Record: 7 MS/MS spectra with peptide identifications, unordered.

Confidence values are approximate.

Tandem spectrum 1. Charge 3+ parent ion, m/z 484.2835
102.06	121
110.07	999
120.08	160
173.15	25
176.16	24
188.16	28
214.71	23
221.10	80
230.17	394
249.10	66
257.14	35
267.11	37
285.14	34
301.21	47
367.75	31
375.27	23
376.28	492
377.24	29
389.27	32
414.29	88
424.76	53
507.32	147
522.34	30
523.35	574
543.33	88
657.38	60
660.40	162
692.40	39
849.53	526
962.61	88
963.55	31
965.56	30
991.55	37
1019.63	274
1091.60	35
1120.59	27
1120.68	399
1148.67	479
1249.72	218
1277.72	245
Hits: {"[TMT6plex]-ALENSSLMK[TMT6plex]": "very likely"}
What each peak is:
E immonium: 102.06
cleaved tag: 230.17
b1: 301.21
y1: 376.28
b2: 414.29
y2: 507.32
b3: 543.33
b4: 657.38

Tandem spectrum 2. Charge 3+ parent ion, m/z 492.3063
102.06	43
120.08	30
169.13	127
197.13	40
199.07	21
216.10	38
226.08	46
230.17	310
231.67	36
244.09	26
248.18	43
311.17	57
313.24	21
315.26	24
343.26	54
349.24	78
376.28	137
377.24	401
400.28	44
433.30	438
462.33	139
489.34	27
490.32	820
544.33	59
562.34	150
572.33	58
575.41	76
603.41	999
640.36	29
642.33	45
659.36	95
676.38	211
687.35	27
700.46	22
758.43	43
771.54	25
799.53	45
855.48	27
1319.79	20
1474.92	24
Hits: {"[TMT6plex]-FILPVNEGK[TMT6plex]": "near certain"}
What each peak is:
E immonium: 102.06
F immonium: 120.08
internal PV-CO: 169.13
internal PV: 197.13
internal NE-CO: 216.10
internal NE-H2O: 226.08
cleaved tag: 230.17
internal NE: 244.09
internal PVN: 311.17
a1: 349.24
y1: 376.28
b1: 377.24
y2: 433.30
a2: 462.33
b2: 490.32
y3-H2O: 544.33
y3: 562.34
a3: 575.41
b3: 603.41
y4-NH3: 659.36
y4: 676.38
b4: 700.46
y5-NH3: 758.43
a5: 771.54
b5: 799.53
y6-NH3: 855.48
p: 1474.92

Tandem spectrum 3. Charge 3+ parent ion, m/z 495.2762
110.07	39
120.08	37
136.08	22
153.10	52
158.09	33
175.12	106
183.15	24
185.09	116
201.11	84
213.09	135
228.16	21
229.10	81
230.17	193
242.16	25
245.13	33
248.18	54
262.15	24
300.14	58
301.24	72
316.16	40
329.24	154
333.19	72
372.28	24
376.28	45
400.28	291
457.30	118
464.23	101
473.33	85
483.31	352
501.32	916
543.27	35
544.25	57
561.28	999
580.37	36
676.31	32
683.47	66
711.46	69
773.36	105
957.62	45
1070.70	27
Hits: {"[TMT6plex]-VATPLPDPMASR": "near certain"}
What each peak is:
y1-NH3: 158.09
y1: 175.12
internal PD-CO: 185.09
internal PM-CO: 201.11
internal PD: 213.09
internal PM: 229.10
cleaved tag: 230.17
y2-NH3: 245.13
y2: 262.15
internal PMA: 300.14
a1: 301.24
y3-NH3: 316.16
b1: 329.24
y3: 333.19
a2: 372.28
b2: 400.28
y4: 464.23
a3: 473.33
b3-H2O: 483.31
b3: 501.32
y5-H2O: 543.27
y5-NH3: 544.25
y5: 561.28
b4-H2O: 580.37
y6: 676.31
a5: 683.47
b5: 711.46
y7: 773.36

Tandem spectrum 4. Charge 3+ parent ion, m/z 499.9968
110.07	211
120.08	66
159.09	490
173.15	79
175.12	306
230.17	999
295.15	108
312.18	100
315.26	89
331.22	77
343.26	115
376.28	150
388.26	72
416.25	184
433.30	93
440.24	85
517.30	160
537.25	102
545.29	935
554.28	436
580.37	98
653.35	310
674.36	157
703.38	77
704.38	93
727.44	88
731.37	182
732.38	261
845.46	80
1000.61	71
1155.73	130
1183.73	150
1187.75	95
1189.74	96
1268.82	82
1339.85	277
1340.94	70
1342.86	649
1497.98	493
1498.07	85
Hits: {"[TMT6plex]-IAK[TMT6plex]FFGK[TMT6plex]": "very likely"}
What each peak is:
F immonium: 120.08
cleaved tag: 230.17
a1: 315.26
b1: 343.26
y1: 376.28
y2: 433.30
y3: 580.37
y4: 727.44
y6: 1155.73
p: 1497.98

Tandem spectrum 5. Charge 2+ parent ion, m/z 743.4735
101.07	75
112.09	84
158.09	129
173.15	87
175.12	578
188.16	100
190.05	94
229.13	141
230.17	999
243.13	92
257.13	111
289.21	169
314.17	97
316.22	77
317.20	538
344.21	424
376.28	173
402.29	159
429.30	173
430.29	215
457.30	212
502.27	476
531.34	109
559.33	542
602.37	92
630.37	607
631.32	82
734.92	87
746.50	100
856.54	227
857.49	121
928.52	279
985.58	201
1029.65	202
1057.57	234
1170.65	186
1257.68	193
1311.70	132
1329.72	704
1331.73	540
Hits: {"[TMT6plex]-NLPSVSGLLK[TMT6plex]": "very likely"}
What each peak is:
cleaved tag: 230.17
a1: 316.22
b1: 344.21
y1: 376.28
a2: 429.30
b2: 457.30
y5: 746.50
y8: 1029.65

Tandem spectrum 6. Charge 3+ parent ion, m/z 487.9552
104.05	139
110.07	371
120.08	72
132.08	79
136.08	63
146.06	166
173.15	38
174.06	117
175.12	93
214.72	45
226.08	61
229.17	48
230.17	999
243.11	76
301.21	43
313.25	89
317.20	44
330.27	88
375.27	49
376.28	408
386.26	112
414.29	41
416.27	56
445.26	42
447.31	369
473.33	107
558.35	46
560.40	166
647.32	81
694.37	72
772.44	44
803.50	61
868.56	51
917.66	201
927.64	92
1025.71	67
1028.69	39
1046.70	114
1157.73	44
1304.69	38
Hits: {"[Acetyl]-MNQEK[TMT6plex]LAK[TMT6plex]": "near certain"}
What each peak is:
M immonium: 104.05
a1: 146.06
b1: 174.06
cleaved tag: 230.17
y1: 376.28
y2: 447.31
y3: 560.40
y4: 917.66
y5-H2O: 1028.69
y5: 1046.70
y6-NH3: 1157.73

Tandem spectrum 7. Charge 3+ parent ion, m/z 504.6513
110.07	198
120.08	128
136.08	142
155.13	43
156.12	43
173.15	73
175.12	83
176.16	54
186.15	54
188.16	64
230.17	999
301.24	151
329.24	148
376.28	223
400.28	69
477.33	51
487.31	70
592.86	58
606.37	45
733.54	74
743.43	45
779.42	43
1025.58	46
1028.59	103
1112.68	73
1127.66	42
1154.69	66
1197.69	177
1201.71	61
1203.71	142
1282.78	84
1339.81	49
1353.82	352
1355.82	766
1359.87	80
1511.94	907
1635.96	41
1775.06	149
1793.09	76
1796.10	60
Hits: {"[TMT6plex]-VASYEK[TMT6plex]K[TMT6plex]": "near certain"}
What each peak is:
Y immonium: 136.08
cleaved tag: 230.17
a1: 301.24
b1: 329.24
y1: 376.28
b2: 400.28
b3: 487.31
y2: 733.54
b5: 779.42
y5: 1112.68
p: 1511.94

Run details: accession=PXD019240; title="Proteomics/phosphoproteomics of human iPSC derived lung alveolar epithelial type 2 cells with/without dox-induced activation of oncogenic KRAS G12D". The sample was obtained from Homo sapiens. Human iPSC-derived alveolar epithelial type 2 cells (iAEC2s) engineered with a doxycycline-inducible oncogenic KRAS G12D cassette were used to model the earliest events of lung adenocarcinoma initiation. Dox-exposed and vehicle-exposed cells were compared by TMT-labelled deep proteomics and phosphoproteomics; all eight samples were pooled in one TMT set, so every run holds both conditions. The protease here was trypsin. Spectra were acquired on Q Exactive HF-X. Where isotope peaks gave a fragment's charge, it was converted to its singly charged m/z.